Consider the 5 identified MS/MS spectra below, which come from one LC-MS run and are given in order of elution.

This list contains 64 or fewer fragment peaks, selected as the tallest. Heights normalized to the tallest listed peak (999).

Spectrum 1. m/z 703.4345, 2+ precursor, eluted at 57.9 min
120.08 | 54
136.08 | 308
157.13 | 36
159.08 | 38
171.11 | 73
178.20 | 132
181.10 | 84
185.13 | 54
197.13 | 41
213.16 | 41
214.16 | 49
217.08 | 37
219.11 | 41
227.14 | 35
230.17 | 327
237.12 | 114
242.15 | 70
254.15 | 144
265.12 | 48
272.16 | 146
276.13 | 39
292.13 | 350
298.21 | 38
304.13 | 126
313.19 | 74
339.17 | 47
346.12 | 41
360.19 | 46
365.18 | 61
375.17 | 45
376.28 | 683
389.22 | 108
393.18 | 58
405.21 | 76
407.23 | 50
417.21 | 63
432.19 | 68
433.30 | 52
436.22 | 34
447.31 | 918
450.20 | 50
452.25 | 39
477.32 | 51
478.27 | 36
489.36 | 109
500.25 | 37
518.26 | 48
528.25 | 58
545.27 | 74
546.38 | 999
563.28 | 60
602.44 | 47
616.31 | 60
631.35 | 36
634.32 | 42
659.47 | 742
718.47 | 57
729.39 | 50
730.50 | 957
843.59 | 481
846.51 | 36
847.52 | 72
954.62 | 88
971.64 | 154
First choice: IGTYQLAIVAK[TMT6plex]
Probability: 99%
Error: +0.1 ppm
Matched intensity: 80%
Order not shown by the fragments: I1-G2
Annotated peaks:
120.08 | 54 <n/a>
136.08 | 308 <immonium Y>
157.13 | 36 <internal LA-CO>
159.08 | 38 <internal GT>
171.11 | 73 <b2>
178.20 | 132 <n/a>
181.10 | 84 <n/a>
185.13 | 54 <internal LA>
197.13 | 41 <n/a>
213.16 | 41 <internal IV>
214.16 | 49 <internal QL-CO>
217.08 | 37 <n/a>
219.11 | 41 <n/a>
227.14 | 35 <n/a>
230.17 | 327 <whole tag>
237.12 | 114 <internal TY-CO>
242.15 | 70 <internal QL>
254.15 | 144 <b3-H2O>
265.12 | 48 <internal TY>
272.16 | 146 <b3>
276.13 | 39 <n/a>
292.13 | 350 <internal YQ>
298.21 | 38 <internal LAI>
304.13 | 126 <n/a>
313.19 | 74 <internal QLA>
339.17 | 47 <n/a>
346.12 | 41 <n/a>
360.19 | 46 <n/a>
365.18 | 61 <n/a>
375.17 | 45 <internal TYQ-H2O>
376.28 | 683 <y1>
389.22 | 108 <n/a>
393.18 | 58 <internal TYQ>
405.21 | 76 <internal YQL>
407.23 | 50 <n/a>
417.21 | 63 <b4-H2O>
432.19 | 68 <n/a>
433.30 | 52 <n/a>
436.22 | 34 <n/a>
447.31 | 918 <y2>
450.20 | 50 <internal GTYQ>
452.25 | 39 <n/a>
477.32 | 51 <n/a>
478.27 | 36 <n/a>
489.36 | 109 <n/a>
500.25 | 37 <n/a>
518.26 | 48 <n/a>
528.25 | 58 <n/a>
545.27 | 74 <b5-H2O>
546.38 | 999 <y3>
563.28 | 60 <b5>
602.44 | 47 <n/a>
616.31 | 60 <n/a>
631.35 | 36 <n/a>
634.32 | 42 <n/a>
659.47 | 742 <y4>
718.47 | 57 <n/a>
729.39 | 50 <b7-H2O>
730.50 | 957 <y5>
843.59 | 481 <y6>
846.51 | 36 <n/a>
847.52 | 72 <n/a>
954.62 | 88 <y7-NH3>
971.64 | 154 <y7>

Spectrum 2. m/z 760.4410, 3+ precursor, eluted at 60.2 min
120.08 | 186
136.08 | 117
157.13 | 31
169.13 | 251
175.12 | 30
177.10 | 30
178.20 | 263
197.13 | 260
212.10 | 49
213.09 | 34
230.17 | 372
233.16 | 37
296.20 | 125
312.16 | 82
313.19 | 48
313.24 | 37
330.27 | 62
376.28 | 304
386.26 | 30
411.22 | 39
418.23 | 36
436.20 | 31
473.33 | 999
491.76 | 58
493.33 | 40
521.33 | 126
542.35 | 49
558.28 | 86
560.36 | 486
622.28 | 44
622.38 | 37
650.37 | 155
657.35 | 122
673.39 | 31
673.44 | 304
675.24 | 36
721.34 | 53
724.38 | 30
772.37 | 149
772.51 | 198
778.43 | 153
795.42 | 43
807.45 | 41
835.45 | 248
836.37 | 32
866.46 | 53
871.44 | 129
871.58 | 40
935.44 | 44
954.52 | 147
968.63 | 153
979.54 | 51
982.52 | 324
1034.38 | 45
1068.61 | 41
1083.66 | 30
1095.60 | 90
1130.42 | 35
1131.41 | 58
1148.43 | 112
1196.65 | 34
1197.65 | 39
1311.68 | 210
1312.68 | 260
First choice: K[TMT6plex]YEQGFITDPVVLSPK[TMT6plex]
Probability: 99%
Error: +1.4 ppm
Matched intensity: 78%
Order not shown by the fragments: K1-Y2
Annotated peaks:
120.08 | 186 <immonium F>
136.08 | 117 <immonium Y>
157.13 | 31 <n/a>
169.13 | 251 <internal PV-CO>
175.12 | 30 <n/a>
177.10 | 30 <n/a>
178.20 | 263 <n/a>
197.13 | 260 <internal PV>
212.10 | 49 <n/a>
213.09 | 34 <internal DP>
230.17 | 372 <whole tag>
233.16 | 37 <n/a>
296.20 | 125 <internal PVV>
312.16 | 82 <internal DPV>
313.19 | 48 <n/a>
313.24 | 37 <n/a>
330.27 | 62 <a1>
376.28 | 304 <y1>
386.26 | 30 <n/a>
411.22 | 39 <internal DPVV>
418.23 | 36 <b5++>
436.20 | 31 <n/a>
473.33 | 999 <y2>
491.76 | 58 <b6++>
493.33 | 40 <a2>
521.33 | 126 <b2>
542.35 | 49 <y3-H2O>
558.28 | 86 <n/a>
560.36 | 486 <y3>
622.28 | 44 <n/a>
622.38 | 37 <a3>
650.37 | 155 <b3>
657.35 | 122 <n/a>
673.39 | 31 <n/a>
673.44 | 304 <y4>
675.24 | 36 <n/a>
721.34 | 53 <n/a>
724.38 | 30 <n/a>
772.37 | 149 <n/a>
772.51 | 198 <y5>
778.43 | 153 <b4>
795.42 | 43 <b12-NH3++>
807.45 | 41 <a5>
835.45 | 248 <b5>
836.37 | 32 <n/a>
866.46 | 53 <n/a>
871.44 | 129 <n/a>
871.58 | 40 <y6>
935.44 | 44 <n/a>
954.52 | 147 <a6>
968.63 | 153 <y7>
979.54 | 51 <n/a>
982.52 | 324 <b6>
1034.38 | 45 <n/a>
1068.61 | 41 <n/a>
1083.66 | 30 <y8>
1095.60 | 90 <b7>
1130.42 | 35 <n/a>
1131.41 | 58 <n/a>
1148.43 | 112 <n/a>
1196.65 | 34 <b8>
1197.65 | 39 <b8 isotope>
1311.68 | 210 <b9>
1312.68 | 260 <b9 isotope>

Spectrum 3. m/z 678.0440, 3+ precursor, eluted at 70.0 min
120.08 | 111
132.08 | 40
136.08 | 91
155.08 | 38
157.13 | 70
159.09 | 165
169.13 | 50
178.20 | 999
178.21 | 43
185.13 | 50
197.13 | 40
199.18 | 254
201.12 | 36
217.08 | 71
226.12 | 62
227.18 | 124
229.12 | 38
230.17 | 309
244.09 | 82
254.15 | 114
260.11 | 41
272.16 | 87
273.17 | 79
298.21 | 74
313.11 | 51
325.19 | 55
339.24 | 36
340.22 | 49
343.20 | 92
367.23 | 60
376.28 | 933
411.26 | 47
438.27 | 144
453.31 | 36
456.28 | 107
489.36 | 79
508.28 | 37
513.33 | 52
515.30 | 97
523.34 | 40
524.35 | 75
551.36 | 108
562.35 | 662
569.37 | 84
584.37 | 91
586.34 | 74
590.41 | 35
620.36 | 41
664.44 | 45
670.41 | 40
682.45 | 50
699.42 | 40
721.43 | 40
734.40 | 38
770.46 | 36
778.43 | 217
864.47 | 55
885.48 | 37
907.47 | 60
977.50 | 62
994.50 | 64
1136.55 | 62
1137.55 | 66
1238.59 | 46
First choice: ILGTLALIDQSETDWK[TMT6plex]
Probability: 85%
Alternative assignments: ILGTALLIDQSETDWK[TMT6plex] 10%
The peaks leave doubt about the order of one residue pair.
Error: +0.5 ppm
Matched intensity: 55%
Order not shown by the fragments: G3-A6, I8-Q10, T13-D14
Annotated peaks (first sequence):
120.08 | 111 <n/a>
132.08 | 40 <n/a>
136.08 | 91 <n/a>
155.08 | 38 <n/a>
157.13 | 70 <internal LA-CO>
159.09 | 165 <immonium W>
169.13 | 50 <n/a>
178.20 | 999 <n/a>
178.21 | 43 <n/a>
185.13 | 50 <internal LA>
197.13 | 40 <n/a>
199.18 | 254 <a2>
201.12 | 36 <internal ID-CO>
217.08 | 71 <internal SE>
226.12 | 62 <n/a>
227.18 | 124 <b2>
229.12 | 38 <internal ID>
230.17 | 309 <whole tag>
244.09 | 82 <internal DQ>
254.15 | 114 <internal LGT-H2O>
260.11 | 41 <n/a>
272.16 | 87 <internal LGT>
273.17 | 79 <y2-NH3++>
298.21 | 74 <internal LAL>
313.11 | 51 <n/a>
325.19 | 55 <n/a>
339.24 | 36 <n/a>
340.22 | 49 <n/a>
343.20 | 92 <internal GTLA>
367.23 | 60 <b4-H2O>
376.28 | 933 <y1>
411.26 | 47 <n/a>
438.27 | 144 <n/a>
453.31 | 36 <n/a>
456.28 | 107 <n/a>
489.36 | 79 <n/a>
508.28 | 37 <n/a>
513.33 | 52 <n/a>
515.30 | 97 <n/a>
523.34 | 40 <n/a>
524.35 | 75 <n/a>
551.36 | 108 <b6-H2O>
562.35 | 662 <y2>
569.37 | 84 <b6>
584.37 | 91 <n/a>
586.34 | 74 <n/a>
590.41 | 35 <n/a>
620.36 | 41 <n/a>
664.44 | 45 <b7-H2O>
670.41 | 40 <n/a>
682.45 | 50 <b7>
699.42 | 40 <n/a>
721.43 | 40 <n/a>
734.40 | 38 <n/a>
770.46 | 36 <n/a>
778.43 | 217 <y4>
864.47 | 55 <n/a>
885.48 | 37 <n/a>
907.47 | 60 <y5>
977.50 | 62 <n/a>
994.50 | 64 <y6>
1136.55 | 62 <n/a>
1137.55 | 66 <n/a>
1238.59 | 46 <n/a>

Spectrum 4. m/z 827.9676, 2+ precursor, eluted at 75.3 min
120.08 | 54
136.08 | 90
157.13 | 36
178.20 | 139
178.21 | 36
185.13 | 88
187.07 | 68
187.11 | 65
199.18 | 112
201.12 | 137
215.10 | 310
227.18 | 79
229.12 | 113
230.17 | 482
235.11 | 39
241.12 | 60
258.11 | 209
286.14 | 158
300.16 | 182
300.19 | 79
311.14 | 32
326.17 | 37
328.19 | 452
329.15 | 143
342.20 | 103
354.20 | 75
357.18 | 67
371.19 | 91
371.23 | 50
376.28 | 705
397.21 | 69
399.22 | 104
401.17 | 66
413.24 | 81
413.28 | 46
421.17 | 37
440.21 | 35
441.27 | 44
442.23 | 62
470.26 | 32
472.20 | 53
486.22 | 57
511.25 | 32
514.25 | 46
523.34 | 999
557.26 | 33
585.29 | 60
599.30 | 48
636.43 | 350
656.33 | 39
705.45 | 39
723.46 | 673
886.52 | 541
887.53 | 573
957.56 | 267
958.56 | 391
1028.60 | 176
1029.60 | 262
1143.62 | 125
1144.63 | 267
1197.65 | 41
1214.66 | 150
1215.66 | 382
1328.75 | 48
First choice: VDIIADAAYSIFK[TMT6plex]
Probability: 99%
Error: +1.6 ppm
Matched intensity: 74%
Order not shown by the fragments: V1-D2
Annotated peaks:
120.08 | 54 <immonium F>
136.08 | 90 <immonium Y>
157.13 | 36 <internal IA-CO>
178.20 | 139 <n/a>
178.21 | 36 <n/a>
185.13 | 88 <internal IA>
187.07 | 68 <internal AD>
187.11 | 65 <a2>
199.18 | 112 <internal II-CO>
201.12 | 137 <internal SI>
215.10 | 310 <b2>
227.18 | 79 <internal II>
229.12 | 113 <internal DI>
230.17 | 482 <whole tag>
235.11 | 39 <internal AY>
241.12 | 60 <n/a>
258.11 | 209 <internal ADA>
286.14 | 158 <n/a>
300.16 | 182 <internal IAD>
300.19 | 79 <a3>
311.14 | 32 <n/a>
326.17 | 37 <n/a>
328.19 | 452 <b3>
329.15 | 143 <internal ADAA>
342.20 | 103 <internal DII>
354.20 | 75 <n/a>
357.18 | 67 <n/a>
371.19 | 91 <internal IADA>
371.23 | 50 <n/a>
376.28 | 705 <y1>
397.21 | 69 <n/a>
399.22 | 104 <n/a>
401.17 | 66 <n/a>
413.24 | 81 <internal DIIA>
413.28 | 46 <a4>
421.17 | 37 <internal DAAY>
440.21 | 35 <n/a>
441.27 | 44 <b4>
442.23 | 62 <n/a>
470.26 | 32 <n/a>
472.20 | 53 <n/a>
486.22 | 57 <n/a>
511.25 | 32 <internal YSIF>
514.25 | 46 <n/a>
523.34 | 999 <y2>
557.26 | 33 <n/a>
585.29 | 60 <n/a>
599.30 | 48 <n/a>
636.43 | 350 <y3>
656.33 | 39 <n/a>
705.45 | 39 <y4-H2O>
723.46 | 673 <y4>
886.52 | 541 <y5>
887.53 | 573 <y5 isotope>
957.56 | 267 <y6>
958.56 | 391 <n/a>
1028.60 | 176 <y7>
1029.60 | 262 <n/a>
1143.62 | 125 <y8>
1144.63 | 267 <n/a>
1197.65 | 41 <n/a>
1214.66 | 150 <y9>
1215.66 | 382 <n/a>
1328.75 | 48 <n/a>

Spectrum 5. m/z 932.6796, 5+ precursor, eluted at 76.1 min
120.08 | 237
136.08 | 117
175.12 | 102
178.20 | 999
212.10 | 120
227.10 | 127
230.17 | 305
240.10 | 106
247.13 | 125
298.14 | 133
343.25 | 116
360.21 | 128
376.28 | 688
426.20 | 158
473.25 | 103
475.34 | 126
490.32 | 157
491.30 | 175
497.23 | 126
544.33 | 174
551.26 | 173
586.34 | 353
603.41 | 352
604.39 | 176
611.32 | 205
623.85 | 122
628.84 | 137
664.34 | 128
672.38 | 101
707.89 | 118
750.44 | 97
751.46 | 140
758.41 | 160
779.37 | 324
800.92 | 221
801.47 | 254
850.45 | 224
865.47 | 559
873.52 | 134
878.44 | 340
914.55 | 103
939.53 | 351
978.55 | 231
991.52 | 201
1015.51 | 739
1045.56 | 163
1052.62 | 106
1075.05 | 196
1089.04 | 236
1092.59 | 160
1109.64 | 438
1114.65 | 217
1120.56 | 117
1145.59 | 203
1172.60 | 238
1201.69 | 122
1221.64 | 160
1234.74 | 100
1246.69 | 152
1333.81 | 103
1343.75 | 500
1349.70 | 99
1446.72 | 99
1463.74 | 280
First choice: [TMT6plex]-IFLM[Oxidation]DLNEQNPEAQALEISGGLDQESLNPHGISTFIDK[TMT6plex] as its M+1 isotope
Probability: 95%
Matched intensity: 51%
Order not shown by the fragments: P11-I18, S19-N28, S33-T34
Annotated peaks:
120.08 | 237 <immonium F>
136.08 | 117 <n/a>
175.12 | 102 <n/a>
178.20 | 999 <n/a>
212.10 | 120 <internal NP>
227.10 | 127 <internal PE>
230.17 | 305 <whole tag>
240.10 | 106 <n/a>
247.13 | 125 <n/a>
298.14 | 133 <internal PEA>
343.25 | 116 <b1>
360.21 | 128 <n/a>
376.28 | 688 <y1>
426.20 | 158 <internal PEAQ>
473.25 | 103 <n/a>
475.34 | 126 <n/a>
490.32 | 157 <b2>
491.30 | 175 <y2>
497.23 | 126 <internal PEAQA>
544.33 | 174 <n/a>
551.26 | 173 <n/a>
586.34 | 353 <n/a>
603.41 | 352 <b3>
604.39 | 176 <y3>
611.32 | 205 <n/a>
623.85 | 122 <y9++>
628.84 | 137 <n/a>
664.34 | 128 <n/a>
672.38 | 101 <y10++>
707.89 | 118 <n/a>
750.44 | 97 <b4>
751.46 | 140 <y4>
758.41 | 160 <n/a>
779.37 | 324 <n/a>
800.92 | 221 <n/a>
801.47 | 254 <b5-CH4SO>
850.45 | 224 <n/a>
865.47 | 559 <b5>
873.52 | 134 <n/a>
878.44 | 340 <n/a>
914.55 | 103 <b6-CH4SO>
939.53 | 351 <y6>
978.55 | 231 <b6>
991.52 | 201 <n/a>
1015.51 | 739 <n/a>
1045.56 | 163 <n/a>
1052.62 | 106 <y7>
1075.05 | 196 <n/a>
1089.04 | 236 <n/a>
1092.59 | 160 <b7>
1109.64 | 438 <y8>
1114.65 | 217 <n/a>
1120.56 | 117 <y19-NH3++>
1145.59 | 203 <n/a>
1172.60 | 238 <y20++>
1201.69 | 122 <n/a>
1221.64 | 160 <b8>
1234.74 | 100 <n/a>
1246.69 | 152 <y9>
1333.81 | 103 <n/a>
1343.75 | 500 <y10>
1349.70 | 99 <b9>
1446.72 | 99 <b10-NH3>
1463.74 | 280 <b10>

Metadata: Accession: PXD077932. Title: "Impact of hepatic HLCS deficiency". Derived from Mus musculus. Study of how liver-specific loss of the biotin ligase Hlcs, which removes all biotin-dependent carboxylation, changes the liver proteome. Livers of 24 h fasted Hlcs floxed mice injected with eGFP (control) or iCre virus were pooled in one TMT 10-plex set and fractionated into 24 fractions. The sample: run type: fraction series; material: liver; genotype: Hlcs floxed; time: 24 h fasted; tmt mix: eGFP-injected control and iCre-injected Hlcs liver knockout; fraction: 6. Protease: trypsin. Instrument used: Orbitrap Fusion Lumos. Fragmentation used: HCD.